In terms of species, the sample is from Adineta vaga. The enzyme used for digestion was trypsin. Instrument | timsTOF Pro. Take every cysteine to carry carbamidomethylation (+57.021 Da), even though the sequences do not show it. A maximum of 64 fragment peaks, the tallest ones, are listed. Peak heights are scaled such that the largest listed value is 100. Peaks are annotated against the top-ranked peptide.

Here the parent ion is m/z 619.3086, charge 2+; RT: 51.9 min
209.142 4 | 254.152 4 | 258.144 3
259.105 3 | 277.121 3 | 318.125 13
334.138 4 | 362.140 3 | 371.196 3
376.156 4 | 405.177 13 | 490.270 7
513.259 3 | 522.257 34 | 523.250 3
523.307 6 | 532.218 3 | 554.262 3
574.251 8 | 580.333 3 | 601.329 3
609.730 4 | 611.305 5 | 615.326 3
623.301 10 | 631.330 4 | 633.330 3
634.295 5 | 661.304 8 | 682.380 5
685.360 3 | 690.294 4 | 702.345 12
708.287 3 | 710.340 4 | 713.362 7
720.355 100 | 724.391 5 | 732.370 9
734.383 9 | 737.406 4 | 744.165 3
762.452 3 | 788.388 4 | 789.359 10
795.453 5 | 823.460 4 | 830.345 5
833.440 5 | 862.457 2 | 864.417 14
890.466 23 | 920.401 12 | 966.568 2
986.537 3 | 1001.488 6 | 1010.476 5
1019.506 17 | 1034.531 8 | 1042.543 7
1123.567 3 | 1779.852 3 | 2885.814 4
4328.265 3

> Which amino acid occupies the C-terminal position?
K, lysine.

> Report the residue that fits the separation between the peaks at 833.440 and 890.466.
Delta = 57.026; match: glycine (G) (residue mass 57.021).

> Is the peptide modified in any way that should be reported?
No, none.

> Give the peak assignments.
mz,ion
522.257,y4
623.301,y5
720.355,y6
833.440,y7
890.466,y8
1019.506,y9
405.177,b4
702.345,y6-H2O
1001.488,y9-H2O
277.121,int FE
334.138,int FEG
574.251,int PTPYD

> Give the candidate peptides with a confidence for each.
* AFEGIPTPYDK, probability 0.99

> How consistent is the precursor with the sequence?
The calculated m/z comes out at 619.3086, for an error of 0.0 ppm.